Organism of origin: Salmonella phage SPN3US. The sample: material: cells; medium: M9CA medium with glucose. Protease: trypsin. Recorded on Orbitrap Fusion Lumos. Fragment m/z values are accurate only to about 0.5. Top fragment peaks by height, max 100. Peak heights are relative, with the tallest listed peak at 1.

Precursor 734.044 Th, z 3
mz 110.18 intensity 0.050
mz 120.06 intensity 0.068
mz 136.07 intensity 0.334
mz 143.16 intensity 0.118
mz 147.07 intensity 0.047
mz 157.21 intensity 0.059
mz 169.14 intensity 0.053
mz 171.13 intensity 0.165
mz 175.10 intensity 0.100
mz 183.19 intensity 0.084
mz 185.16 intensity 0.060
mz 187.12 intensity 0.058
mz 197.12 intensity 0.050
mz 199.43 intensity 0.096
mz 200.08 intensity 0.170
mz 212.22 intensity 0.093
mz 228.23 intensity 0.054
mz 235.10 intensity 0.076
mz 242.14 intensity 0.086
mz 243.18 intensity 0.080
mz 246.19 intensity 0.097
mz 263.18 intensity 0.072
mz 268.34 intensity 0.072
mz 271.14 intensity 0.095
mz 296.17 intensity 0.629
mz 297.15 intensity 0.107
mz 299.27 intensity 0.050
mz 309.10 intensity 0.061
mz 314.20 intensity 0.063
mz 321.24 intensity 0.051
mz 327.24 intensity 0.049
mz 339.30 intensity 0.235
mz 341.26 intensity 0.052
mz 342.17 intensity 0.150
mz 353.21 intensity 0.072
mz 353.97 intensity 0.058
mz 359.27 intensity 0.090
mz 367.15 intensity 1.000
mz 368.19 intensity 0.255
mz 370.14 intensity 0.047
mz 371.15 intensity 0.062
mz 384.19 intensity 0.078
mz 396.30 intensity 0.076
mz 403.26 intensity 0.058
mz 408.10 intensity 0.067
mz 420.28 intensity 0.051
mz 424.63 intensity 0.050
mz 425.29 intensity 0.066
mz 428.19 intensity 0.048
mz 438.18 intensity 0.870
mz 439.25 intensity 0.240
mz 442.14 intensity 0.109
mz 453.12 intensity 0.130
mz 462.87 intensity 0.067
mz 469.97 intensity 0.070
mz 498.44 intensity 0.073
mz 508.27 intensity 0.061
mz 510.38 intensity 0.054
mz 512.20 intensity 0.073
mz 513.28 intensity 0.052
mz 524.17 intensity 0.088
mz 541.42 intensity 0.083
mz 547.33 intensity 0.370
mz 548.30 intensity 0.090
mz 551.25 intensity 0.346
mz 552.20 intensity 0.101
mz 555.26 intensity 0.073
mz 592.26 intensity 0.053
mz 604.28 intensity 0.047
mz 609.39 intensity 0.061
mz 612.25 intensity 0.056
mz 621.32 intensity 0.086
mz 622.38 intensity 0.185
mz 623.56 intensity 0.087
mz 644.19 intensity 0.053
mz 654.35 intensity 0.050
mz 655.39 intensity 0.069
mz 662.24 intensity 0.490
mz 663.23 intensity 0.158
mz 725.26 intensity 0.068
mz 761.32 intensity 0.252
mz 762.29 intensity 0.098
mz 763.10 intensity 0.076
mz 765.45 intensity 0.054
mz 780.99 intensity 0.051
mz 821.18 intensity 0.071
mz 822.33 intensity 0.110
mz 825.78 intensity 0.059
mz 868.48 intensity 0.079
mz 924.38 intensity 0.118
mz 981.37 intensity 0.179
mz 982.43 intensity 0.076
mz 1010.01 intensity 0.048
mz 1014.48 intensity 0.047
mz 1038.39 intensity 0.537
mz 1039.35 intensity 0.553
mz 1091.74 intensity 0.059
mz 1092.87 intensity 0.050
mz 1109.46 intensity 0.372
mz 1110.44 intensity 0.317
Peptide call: (pyro)-QIAAALAQAGNVAGGYVDGMLAR (confident, 99%)
Modified residues: cyclisation to pyroglutamate on the N-terminus
Bond coverage: 15 of 22
Measured neutral mass: 2199.110 Da
Stretches of unproven order: Q1-A3, Q8-V12, G19-M20
Labelled peaks: y1 +R = 175.10 | y2 +A = 246.19 | y3 +L = 359.27 | y5 +GM = 547.33 | y6 +D = 662.24 | y7 +V = 761.32 | y8 +Y = 924.38 | y9 +G = 981.37 | y10 +G = 1038.39 | y11 +A = 1109.46 | y11++ = 555.26 | b3 +(pyro)-QIA = 296.17 | b4 +A = 367.15 | b5 +A = 438.18 | b6 +L = 551.25 | b7 +A = 622.38 | y3-NH3 = 342.17 | b7-H2O = 604.28 | a2 = 197.12 | Imm-Y = 136.07 | b4 isotope = 368.19 | b5 isotope = 439.25 | y5 isotope = 548.30 | b6 isotope = 552.20 | b7 isotope = 623.56 | y6 isotope = 663.23 | y7 isotope = 762.29 | y9 isotope = 982.43 | y11 isotope = 1110.44